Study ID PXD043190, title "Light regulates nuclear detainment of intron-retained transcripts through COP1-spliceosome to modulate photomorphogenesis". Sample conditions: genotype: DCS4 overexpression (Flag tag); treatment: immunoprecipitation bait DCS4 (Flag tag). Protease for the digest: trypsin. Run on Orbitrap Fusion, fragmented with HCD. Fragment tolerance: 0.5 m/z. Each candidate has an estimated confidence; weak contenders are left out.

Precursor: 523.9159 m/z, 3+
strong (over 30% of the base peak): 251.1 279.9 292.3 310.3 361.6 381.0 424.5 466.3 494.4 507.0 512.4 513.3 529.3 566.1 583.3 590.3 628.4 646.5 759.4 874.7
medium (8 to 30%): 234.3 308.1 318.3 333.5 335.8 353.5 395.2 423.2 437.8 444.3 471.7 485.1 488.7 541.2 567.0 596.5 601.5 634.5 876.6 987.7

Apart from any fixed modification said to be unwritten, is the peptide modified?
Negative.

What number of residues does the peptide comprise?
Length: 14 residues.

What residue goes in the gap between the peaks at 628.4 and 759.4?
The residue matching the gap of 131.0 is methionine (M), residue mass 131.0.

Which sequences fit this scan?
DYIHVMDLADGHIA (almost certain)

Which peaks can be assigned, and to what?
[(628.4, "b5"), (583.3, "y6"), (529.3, "b4"), (512.4, "y5"), (646.5, "y12++"), (590.3, "y11++"), (251.1, "a2"), (292.3, "y6++"), (759.4, "b6"), (987.7, "b8"), (471.7, "y9++"), (437.8, "b7++")]

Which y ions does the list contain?
y5, y6, y9, y11 and y12.

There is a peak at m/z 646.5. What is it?
m/z 646.5: y12++, the last 12 residues (IHVMDLADGHIA), charge 2+.

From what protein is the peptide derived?
Bifunctional UDP-glucose 4-epimerase and UDP-xylose 4-epimerase 1 (UGE1, Q42605), residues 241 to 254; number of other genes with the same peptide: 3.